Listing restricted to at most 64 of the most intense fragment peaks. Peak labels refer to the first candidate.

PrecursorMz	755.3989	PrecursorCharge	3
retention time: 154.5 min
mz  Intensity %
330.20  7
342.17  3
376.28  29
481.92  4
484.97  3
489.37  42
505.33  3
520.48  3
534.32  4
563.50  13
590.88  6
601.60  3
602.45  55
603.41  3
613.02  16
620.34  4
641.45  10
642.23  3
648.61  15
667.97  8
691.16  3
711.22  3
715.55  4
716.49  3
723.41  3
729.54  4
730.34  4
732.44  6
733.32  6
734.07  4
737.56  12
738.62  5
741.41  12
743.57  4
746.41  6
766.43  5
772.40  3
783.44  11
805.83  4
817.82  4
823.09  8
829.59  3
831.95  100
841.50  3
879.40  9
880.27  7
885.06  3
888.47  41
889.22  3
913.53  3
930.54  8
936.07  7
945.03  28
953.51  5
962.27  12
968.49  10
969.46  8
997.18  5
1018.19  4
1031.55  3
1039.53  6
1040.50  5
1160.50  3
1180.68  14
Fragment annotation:
y1: 376.28
y2: 489.37
y3: 602.45
y4: 715.55
y5: 829.59
y9^2: 667.97
y10^2: 741.41
y12^2: 841.50
y13^2: 885.06
y15^2: 962.27
b3: 342.17
b8: 783.44
b9: 930.54
b10: 1031.55
b11: 1160.50
b15^2: 831.95
b16^2: 888.47
b17^2: 945.03
b15-18^2: 823.09
b16-18^2: 879.40
y3 13C: 603.41
Assignment: LNNPGSTVFTEDC[Carbamidomethyl]NILLK[TMT6plex] [99%]
Modified residues: carbamidomethylation on C13 and a TMT 6/10/11-plex tag on K18
Error: +1.2 ppm
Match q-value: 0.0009
Precursor neutral mass: 2263.175 Da
Stretches of unproven order: L1-N3, P4-G5, T7-V8, D12-C13

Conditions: Origin (species): Homo sapiens. Experimental condition: run type: fraction series; strain: Jurkat; material: cells; health: T-cell acute lymphoblastic leukemia cell line; time: 4 hours; tmt channels: vehicle (DMSO) x3, ALV1 1 µM, ALV2 1 µM; fraction: 2. Enzyme used for proteolysis: trypsin. The instrument in this experiment was Orbitrap Fusion Lumos; ions were fragmented by CID. Fragments were measured at unit resolution, so match them within 0.5 m/z.